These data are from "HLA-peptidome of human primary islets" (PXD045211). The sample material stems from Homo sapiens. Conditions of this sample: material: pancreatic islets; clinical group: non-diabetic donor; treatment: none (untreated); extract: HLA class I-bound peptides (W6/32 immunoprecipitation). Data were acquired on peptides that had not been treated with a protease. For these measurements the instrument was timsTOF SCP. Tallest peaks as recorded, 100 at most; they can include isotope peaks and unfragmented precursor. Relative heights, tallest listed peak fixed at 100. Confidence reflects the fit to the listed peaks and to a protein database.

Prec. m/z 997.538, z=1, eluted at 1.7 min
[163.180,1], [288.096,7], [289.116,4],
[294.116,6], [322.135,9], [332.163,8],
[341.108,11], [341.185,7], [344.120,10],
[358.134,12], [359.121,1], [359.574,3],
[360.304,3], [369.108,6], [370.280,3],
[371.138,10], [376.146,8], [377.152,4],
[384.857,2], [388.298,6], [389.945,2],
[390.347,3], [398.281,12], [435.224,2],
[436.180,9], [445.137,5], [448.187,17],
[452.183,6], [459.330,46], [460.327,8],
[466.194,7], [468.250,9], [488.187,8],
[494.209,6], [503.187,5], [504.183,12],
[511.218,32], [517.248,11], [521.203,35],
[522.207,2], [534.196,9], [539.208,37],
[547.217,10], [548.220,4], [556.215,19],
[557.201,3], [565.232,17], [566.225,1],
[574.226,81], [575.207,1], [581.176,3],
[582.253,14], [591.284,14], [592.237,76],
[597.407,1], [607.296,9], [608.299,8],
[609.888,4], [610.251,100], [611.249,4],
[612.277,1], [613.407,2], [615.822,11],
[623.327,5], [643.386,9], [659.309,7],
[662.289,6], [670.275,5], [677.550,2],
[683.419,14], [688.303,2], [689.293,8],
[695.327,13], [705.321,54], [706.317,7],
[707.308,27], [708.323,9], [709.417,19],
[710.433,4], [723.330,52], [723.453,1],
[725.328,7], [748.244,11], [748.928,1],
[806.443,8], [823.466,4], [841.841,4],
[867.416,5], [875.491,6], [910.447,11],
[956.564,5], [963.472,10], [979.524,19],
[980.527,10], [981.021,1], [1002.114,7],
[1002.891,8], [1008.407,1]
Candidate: SSNSYAIKK 99%
Modifications: none
Formula: C43H72N12O15
Calculated mass: 996.5240 Da
Share of listed intensity explained: 53%
Protein: Small ribosomal subunit protein uS7 (RPS5, P46782)
Position in protein: 184-192
Measured neutral mass: 996.531 Da
Order taken from the database: none
Interpreted peaks: b3 289.12 | internal SYA 322.14 | b4-H2O 358.13 | b4-NH3 359.12 | y3-H2O 370.28 | b4 376.15 | b4 isotope 377.15 | y3 388.30 | internal SYAI 435.22 | internal NSYA 436.18 | internal SNSY 452.18 | y4 459.33 | y4 isotope 460.33 | a5 511.22 | b5-H2O 521.20 | b5-H2O isotope 522.21 | b5 539.21 | a6 582.25 | b6-H2O 592.24 | b6 610.25 | b6 isotope 611.25 | a7 695.33 | b7-H2O 705.32 | b7-H2O isotope 706.32 | y6 709.42 | b7 723.33 | y7-NH3 806.44 | y7 823.47 | p-H2O 979.52 | p-H2O isotope 980.53